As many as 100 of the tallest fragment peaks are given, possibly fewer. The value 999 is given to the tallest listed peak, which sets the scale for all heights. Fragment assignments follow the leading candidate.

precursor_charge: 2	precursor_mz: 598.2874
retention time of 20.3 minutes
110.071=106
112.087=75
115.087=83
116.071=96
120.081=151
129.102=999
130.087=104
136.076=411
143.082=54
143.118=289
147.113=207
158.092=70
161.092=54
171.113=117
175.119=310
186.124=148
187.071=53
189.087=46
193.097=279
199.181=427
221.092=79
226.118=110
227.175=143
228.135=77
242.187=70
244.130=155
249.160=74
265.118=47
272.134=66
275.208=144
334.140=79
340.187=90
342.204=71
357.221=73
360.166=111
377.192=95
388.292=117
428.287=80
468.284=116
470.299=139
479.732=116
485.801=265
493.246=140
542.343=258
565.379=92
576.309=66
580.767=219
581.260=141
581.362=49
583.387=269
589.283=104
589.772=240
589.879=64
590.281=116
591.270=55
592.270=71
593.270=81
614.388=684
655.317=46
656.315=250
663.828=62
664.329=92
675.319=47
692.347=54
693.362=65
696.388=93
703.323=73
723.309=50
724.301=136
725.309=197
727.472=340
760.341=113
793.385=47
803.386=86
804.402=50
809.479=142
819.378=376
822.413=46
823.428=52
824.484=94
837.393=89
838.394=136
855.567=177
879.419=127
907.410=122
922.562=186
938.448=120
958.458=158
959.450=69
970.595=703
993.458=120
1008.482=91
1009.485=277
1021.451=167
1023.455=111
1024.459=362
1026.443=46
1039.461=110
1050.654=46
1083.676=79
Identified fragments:
* 175.119 = y(1) +R
* 656.315 = y(5)
* 819.378 = y(6) +Y
* 221.092 = b(2) +GY
* 377.192 = b(3) +R
* 703.323 = b(5) +YY
* 760.341 = b(6) +G
* 907.410 = b(7) +F
* 1021.451 = b(8) +N
* 158.092 = y(1)-NH3
* 272.134 = y(2)-NH3
* 958.458 = y(7)-NH3
* 479.732 = y(7)-NH3++
* 360.166 = b(3)-NH3
* 193.097 = a(2)
* 879.419 = a(7)
* 993.458 = a(8)
* 589.283 = prec-H2O++
* 589.772 = prec-NH3++
* 112.087 = imm. R-NH3
* 120.081 = imm. F
* 136.076 = imm. Y
Possible sequences: {"GYRYYGFNR": "almost certain, 99%"}
Mods: none
Chemical formula: C56H74N16O14
Bond coverage: 7 of 8
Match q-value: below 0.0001
Source protein: 1,4-alpha-glucan branching enzyme (Amuc_1751, B2UML3)
Protein's organism: Akkermansia muciniphila
Precursor neutral mass: 1194.560 Da
Order not shown by the fragments: G1-Y2
Another precursor seems to contribute: LLDKLPEIKK, charge 2, m/z 598.89; its peaks: y(1) 147.113, b(2) 227.175, y(2) 275.208, b(3) 342.204, y(3) 388.292, b(4) 470.299, y(5) 614.388, y(6) 727.472, b(7) 809.479, y(7) 855.567, b(8) 922.562, y(8) 970.595, b(9) 1050.654, y(9) 1083.676

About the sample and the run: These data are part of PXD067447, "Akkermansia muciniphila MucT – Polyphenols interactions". Sample organism: Akkermansia muciniphila ATCC BAA-835. The sample: strain: MucT (ATCC BAA-835); material: cells; medium: basal medium; treatment: vehicle control; time: 21 h. The enzyme used for digestion was trypsin. Acquisition: HCD on Orbitrap Exploris 480.